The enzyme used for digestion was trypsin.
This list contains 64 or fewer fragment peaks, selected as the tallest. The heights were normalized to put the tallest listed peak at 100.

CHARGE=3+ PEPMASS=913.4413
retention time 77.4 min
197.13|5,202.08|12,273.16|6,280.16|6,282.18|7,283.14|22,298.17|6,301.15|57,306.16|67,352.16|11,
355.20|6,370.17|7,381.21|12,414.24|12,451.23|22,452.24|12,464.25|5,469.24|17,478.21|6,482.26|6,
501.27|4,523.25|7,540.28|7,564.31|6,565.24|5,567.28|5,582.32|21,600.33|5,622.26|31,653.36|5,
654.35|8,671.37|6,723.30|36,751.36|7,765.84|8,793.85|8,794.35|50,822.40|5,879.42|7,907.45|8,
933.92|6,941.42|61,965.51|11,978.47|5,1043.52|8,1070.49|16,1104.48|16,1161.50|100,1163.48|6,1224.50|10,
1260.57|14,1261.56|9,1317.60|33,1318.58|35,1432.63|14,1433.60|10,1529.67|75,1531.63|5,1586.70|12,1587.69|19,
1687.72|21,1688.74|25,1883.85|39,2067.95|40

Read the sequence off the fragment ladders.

The precursor appears at m/z 913.4413 with charge 3+; its neutral mass is 2737.302 Da.

y ions, from the C-terminus, starting at water plus a proton (19.018):
y2 306.16: +287.14 = a gap that could be M + R, or T + W
y4 478.21: +172.05 = a gap that could be D + G
y5 565.24: +87.03 = S
y6 622.26: +57.02 = G
y7 723.30: +101.04 = T
y8 794.35: +71.05 = A
y9 941.42: +147.07 = F
y10 1104.48: +163.06 = Y
y11 1161.50: +57.02 = G
y12 1260.57: +99.07 = V
y13 1317.60: +57.03 = G
y14 1432.63: +115.03 = a mass that would fit D
y15 1529.67: +97.04 = P
y16 1586.70: +57.03 = G
y? 2067.95: +481.25 = an unread stretch
Going from the last y ion to the whole peptide (MH+): 670.36 = an unread stretch

The b ions, taken from the N-terminus, build up from a proton (1.007):
b2 202.08: +201.07 = a gap that could be N + S
b3 301.15: +99.07 = V
b4 414.24: +113.09 = L/I
b5 501.27: +87.03 = S
b6 600.33: +99.06 = V
b7 671.37: +71.04 = A

These steps get as far as <201.07>VLSVA<481.25>GP<115.03>GVGYFATGS<172.05><287.14>, leaving the gaps open. Leu and Ile weigh the same, so both are written L.

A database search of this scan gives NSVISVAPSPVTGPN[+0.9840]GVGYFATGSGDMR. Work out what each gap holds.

201.07: NS, 201.075 by calculation
481.25: PSPVT, 481.254 by calculation
115.03: N[+0.9840], 115.027 by calculation
172.05: GD, 172.048 by calculation
287.14: MR, 287.142 by calculation
Whole peptide: calculated 2737.302 Da, measured 2737.302.

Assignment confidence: probable
Annotated peaks: internal PV (197.13) | b2 (202.08) | a3 (273.16) | internal PVT-H2O (280.16) | b3-H2O (283.14) | internal PVT (298.17) | b3 (301.15) | y2 (306.16) | internal SVAP (355.20) | internal PSPV (381.21) | b4 (414.24) | y4 (478.21) | internal PSPVT (482.26) | b5 (501.27) | y5 (565.24) | internal PVTGPN[+0.9840] (567.28) | b6-H2O (582.32) | b6 (600.33) | y6 (622.26) | b7-H2O (653.36) | b7-NH3 (654.35) | b7 (671.37) | y7 (723.30) | y16++ (793.85) | y8 (794.35) | precursor-H2O+++ (907.45) | y19-NH3++ (933.92) | y9 (941.42) | y10 (1104.48) | y11 (1161.50) | y12 (1260.57) | y13 (1317.60) | y14 (1432.63) | y15 (1529.67) | y16 (1586.70) | y16 isotope (1587.69) | y17 (1687.72) | y17 isotope (1688.74) | y19 (1883.85) | y21 (2067.95)